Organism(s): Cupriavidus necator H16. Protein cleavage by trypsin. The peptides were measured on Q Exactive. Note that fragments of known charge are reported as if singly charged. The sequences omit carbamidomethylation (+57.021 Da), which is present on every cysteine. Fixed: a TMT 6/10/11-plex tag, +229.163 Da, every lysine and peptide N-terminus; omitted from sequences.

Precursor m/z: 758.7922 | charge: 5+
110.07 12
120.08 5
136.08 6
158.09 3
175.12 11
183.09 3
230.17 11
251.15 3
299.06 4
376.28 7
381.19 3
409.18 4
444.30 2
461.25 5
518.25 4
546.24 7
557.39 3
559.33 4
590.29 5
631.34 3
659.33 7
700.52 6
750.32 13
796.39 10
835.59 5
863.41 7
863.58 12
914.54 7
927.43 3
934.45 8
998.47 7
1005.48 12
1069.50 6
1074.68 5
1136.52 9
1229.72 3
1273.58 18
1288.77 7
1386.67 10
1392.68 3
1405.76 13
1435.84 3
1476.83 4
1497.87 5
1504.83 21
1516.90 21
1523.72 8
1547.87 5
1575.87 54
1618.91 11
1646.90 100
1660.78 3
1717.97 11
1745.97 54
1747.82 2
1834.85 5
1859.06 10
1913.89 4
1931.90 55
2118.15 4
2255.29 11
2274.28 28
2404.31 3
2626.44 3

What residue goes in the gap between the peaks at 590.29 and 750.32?
Here the gap is 160.03, a match for cysteine (C) with carbamidomethylation with its residue mass of 160.03.

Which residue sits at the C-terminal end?
R (arginine).

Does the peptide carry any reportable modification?
No modifications to list.

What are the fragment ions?
y(1)+ +R 175.12 | y(4)+ +QTG 461.25 | y(5)+ +E 590.29 | y(6)+ +C 750.32 | y(7)+ +I 863.41 | y(8)+ +A 934.45 | y(9)+ +A 1005.48 | y(10)+ +M 1136.52 | y(11)+ +H 1273.58 | y(12)+ +L 1386.67 | y(13)+ +H 1523.72 | y(14)+ +H 1660.78 | y(15)+ +S 1747.82 | y(16)+ +S 1834.85 | y(17)+ +P 1931.90 | b(2)+ +TL 444.30 | b(3)+ +L 557.39 | b(6)+ +LED 914.54 | b(10)+ 1405.76 | b(11)+ +V 1504.83 | b(12)+ +A 1575.87 | b(13)+ +A 1646.90 | b(14)+ +V 1745.97 | b(15)+ +I 1859.06 | b(20)+ 2404.31 | y(1)-NH3+ 158.09 | y(17)-H2O+ 1913.89 | a(11)+ 1476.83 | a(12)+ 1547.87 | a(13)+ 1618.91 | a(14)+ 1717.97 | int HL 251.15 | int PSSH 409.18 | int PSSHH 546.24 | int PSSHHL 659.33 | imm(H) 110.07 | imm(Y) 136.08 | whole tag 230.17

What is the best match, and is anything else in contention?
TLLLEDDRGYVAAVIPSSHHLHMAAICEQTGR (0.99)